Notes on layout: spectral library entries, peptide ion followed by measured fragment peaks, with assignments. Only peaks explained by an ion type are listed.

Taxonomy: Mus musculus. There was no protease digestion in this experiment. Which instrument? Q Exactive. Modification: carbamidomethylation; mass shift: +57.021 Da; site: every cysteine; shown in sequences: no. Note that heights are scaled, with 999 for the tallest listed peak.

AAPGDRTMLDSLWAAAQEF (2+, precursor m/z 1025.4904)
120.081	257	imm. F
143.081	128	b2+
159.092	485	imm. W
166.086	353	y1+
200.103	292	internal AQ
271.139	135	internal AAQ
277.118	317	y2-H2O+
329.144	200	internal AQE
400.182	167	internal AAQE
405.176	298	y3-H2O+
1028.484	354	b10+
1115.506	180	b11+
1200.600	134	a12+
1210.590	133	b12-H2O+
1228.599	592	b12+
1414.682	949	b13+
1485.713	999	b14+
1556.754	524	b15+
1599.797	128	a16+
1627.801	170	b16+
P(correct): 99%

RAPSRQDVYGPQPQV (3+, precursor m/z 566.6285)
101.071	31	imm. Q
136.076	52	imm. Y
226.118	181	internal PQ
326.170	76	y3-NH3+
343.197	158	y3+
811.407	147	b7+
910.483	38	b8+
1073.548	88	b9+
1130.567	393	b10+
1227.623	89	b11+
1327.682	553	a12+
1338.652	46	b12-NH3+
1355.676	999	b12+
1580.791	42	b14+
P(correct): 99%

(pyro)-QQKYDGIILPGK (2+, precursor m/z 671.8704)
101.071	70	imm. Q
129.102	708	y1-H2O+
136.076	150	imm. Y
147.112	139	y1+
204.134	186	y2+
283.176	64	y3-H2O+
301.187	999	y3+
414.270	153	y4+
531.256	121	b4+
646.280	115	b5+
788.389	67	a7+
816.382	111	b7+
901.478	58	a8+
929.469	109	b8+
975.551	68	y9+
1042.558	92	b9+
1342.734	451	precursor+
P(correct): 99%

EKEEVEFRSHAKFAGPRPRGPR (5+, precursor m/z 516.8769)
102.055	49	a1+
120.081	41	imm. F
231.097	30	internal EE-CO
240.134	152	b2-H2O+
259.091	29	internal EE
369.176	41	b3-H2O+
513.275	48	precursor-H2O^5
892.522	35	y8+
963.560	126	y9+
1093.602	127	y10-NH3+
1110.625	314	y10+
1238.720	173	y11+
1309.760	161	y12+
1324.632	35	b11-H2O+
1819.982	139	y16-NH3+
1837.030	663	y16+
1949.035	114	y17-NH3+
1966.061	392	y17+
2065.127	696	y18+
2176.145	303	y19-H2O+
2194.173	348	y19+
2305.197	999	y20-H2O+
2323.210	551	y20+
2434.283	141	y21-NH3+
2451.307	165	y21+
P(correct): 99%